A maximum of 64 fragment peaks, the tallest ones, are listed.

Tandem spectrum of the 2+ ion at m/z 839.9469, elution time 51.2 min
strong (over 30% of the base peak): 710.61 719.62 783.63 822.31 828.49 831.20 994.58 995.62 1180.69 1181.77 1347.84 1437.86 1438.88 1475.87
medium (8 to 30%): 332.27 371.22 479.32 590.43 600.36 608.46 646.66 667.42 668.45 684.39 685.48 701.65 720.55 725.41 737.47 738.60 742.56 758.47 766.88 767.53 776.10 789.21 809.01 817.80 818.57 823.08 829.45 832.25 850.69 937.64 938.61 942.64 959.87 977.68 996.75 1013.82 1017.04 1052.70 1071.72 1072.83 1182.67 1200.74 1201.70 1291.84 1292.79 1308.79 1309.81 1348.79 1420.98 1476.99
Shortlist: {"IKEQWGSLEEFK(+57.02)K": "60%", "IKEQWGSLEEFKK(+57.02)": "15%", "another sequence or form": "25%"}
The doubt is over which residue is modified.
Measured neutral mass: 1677.879 Da
Fragment matches (first sequence): 332.27 = y2, 371.22 = b3, 479.32 = y3, 590.43 = y4-H2O, 608.46 = y4, 667.42 = b5-H2O, 685.48 = b5, 710.61 = y11-H2O++, 719.62 = y11++, 725.41 = b6-NH3, 737.47 = y5, 738.60 = y5 iso1, 742.56 = b6, 783.63 = y12++, 831.20 = precursor-H2O++, 850.69 = y6, 937.64 = y7, 938.61 = y7 iso1, 942.64 = b8, 994.58 = y8, 995.62 = y8 iso1, 1071.72 = b9, 1072.83 = b9 iso1, 1180.69 = y9, 1181.77 = y9 iso1, 1200.74 = b10, 1201.70 = b10 iso1, 1308.79 = y10, 1309.81 = y10 iso1, 1347.84 = b11, 1348.79 = b11 iso1, 1437.86 = y11, 1438.88 = y11 iso1

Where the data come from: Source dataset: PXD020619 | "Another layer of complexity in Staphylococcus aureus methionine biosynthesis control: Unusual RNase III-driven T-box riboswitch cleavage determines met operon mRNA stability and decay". The sample analysed here came from Staphylococcus aureus subsp. aureus str. Newman. The protease here was trypsin. How were the ions fragmented? By CID. Fragment m/z values are accurate only to about 0.5.